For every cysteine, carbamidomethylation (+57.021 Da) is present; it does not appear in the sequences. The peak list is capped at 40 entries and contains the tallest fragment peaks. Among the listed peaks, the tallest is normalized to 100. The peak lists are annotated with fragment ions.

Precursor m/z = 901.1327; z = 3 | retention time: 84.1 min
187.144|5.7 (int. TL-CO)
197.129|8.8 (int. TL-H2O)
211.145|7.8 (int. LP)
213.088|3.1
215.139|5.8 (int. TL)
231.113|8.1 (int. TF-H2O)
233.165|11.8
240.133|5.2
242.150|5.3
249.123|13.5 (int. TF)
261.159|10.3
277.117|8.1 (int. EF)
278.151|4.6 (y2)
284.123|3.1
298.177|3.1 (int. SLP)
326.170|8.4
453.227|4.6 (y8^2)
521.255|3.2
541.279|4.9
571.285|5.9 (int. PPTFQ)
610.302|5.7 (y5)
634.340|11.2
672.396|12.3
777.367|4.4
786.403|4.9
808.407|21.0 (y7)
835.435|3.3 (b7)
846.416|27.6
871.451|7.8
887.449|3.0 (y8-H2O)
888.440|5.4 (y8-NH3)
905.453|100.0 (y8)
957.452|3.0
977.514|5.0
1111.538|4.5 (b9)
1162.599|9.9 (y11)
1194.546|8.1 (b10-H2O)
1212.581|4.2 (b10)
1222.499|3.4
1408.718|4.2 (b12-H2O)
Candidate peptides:
#1 YKIDSVEFETLTLGSLPPTFQGMK, 0.90
Modifications: none
Calculated monoisotopic mass: 2700.3721 Da
Backbone bonds with an ion: 8 of 23
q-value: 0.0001
Residues the ladder does not order: Y1-E7, F8-E9, L11-L13, G14-L16, P18-T19, F20-G22, M23-K24

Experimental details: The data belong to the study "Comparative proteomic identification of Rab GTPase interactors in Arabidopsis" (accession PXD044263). The sample was obtained from Arabidopsis thaliana. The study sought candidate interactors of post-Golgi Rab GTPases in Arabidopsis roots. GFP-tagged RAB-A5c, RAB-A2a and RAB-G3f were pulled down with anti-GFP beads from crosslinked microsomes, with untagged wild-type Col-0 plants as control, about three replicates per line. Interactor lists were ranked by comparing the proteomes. The proteins underwent trypsin digestion. Mass spectrometer: Q Exactive.